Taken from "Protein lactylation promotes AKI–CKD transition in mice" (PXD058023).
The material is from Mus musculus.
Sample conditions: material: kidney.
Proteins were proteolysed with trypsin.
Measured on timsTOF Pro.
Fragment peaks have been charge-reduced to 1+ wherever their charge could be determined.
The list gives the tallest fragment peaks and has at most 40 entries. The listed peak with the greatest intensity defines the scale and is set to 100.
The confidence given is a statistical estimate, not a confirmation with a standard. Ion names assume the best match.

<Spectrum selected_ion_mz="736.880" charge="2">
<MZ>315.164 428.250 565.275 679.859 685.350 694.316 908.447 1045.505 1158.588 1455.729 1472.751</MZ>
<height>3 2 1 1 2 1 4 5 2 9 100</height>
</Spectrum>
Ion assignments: {"b2": 315.164, "b3": 428.250, "y4": 565.275, "y10 2+": 679.859, "y5": 694.316, "y7": 908.447, "y8": 1045.505, "y9": 1158.588, "parent": 1472.751}
Candidates, best first:
#1 NK(+72.02)IHTLEDFQR - 40%
Neutral mass: 1471.745 Da